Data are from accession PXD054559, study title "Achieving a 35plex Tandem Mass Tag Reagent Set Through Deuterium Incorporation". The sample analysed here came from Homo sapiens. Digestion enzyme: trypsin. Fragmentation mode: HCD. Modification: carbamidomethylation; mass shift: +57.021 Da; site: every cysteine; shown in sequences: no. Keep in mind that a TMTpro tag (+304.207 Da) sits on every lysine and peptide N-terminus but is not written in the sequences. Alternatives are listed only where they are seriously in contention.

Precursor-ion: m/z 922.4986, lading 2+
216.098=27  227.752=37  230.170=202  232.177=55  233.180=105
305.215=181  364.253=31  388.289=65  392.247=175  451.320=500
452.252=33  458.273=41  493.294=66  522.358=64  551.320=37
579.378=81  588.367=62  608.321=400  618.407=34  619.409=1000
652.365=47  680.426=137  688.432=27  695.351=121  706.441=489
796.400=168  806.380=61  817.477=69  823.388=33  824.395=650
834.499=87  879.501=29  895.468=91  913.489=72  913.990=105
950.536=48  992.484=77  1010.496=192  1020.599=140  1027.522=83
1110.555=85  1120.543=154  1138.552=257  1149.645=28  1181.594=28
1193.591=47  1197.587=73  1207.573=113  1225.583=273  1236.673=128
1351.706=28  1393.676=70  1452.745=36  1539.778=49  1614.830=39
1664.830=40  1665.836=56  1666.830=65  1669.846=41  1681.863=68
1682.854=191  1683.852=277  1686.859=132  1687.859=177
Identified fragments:
mz,ion
216.098,internal-SQ
305.215,intact tag
364.253,a1
392.247,b1
451.320,y1
493.294,b2
522.358,y2
608.321,b3
619.409,y3
688.432,y4-H2O
695.351,b4
706.441,y4
796.400,a5
806.380,b5-H2O
817.477,y5-NH3
824.395,b5
834.499,y5
913.489,p-H2O^2
913.990,p-NH3^2
992.484,b7-H2O
1010.496,b7
1020.599,y7
1110.555,a8
1120.543,b8-H2O
1138.552,b8
1149.645,y8
1197.587,a9
1207.573,b9-H2O
1225.583,b9
1236.673,y9
1351.706,y10
1393.676,b11
1452.745,y11
Proposed peptide: STDSEVSQSPAK
ID confidence: firm
Other candidates: nothing close
Monoisotopic mass: 1842.9820 Da; Backbone bonds with an ion: 10 of 11; Protein's organism: Homo sapiens; Neutral mass: 1842.983 Da; Order not shown by the fragments: V6-S7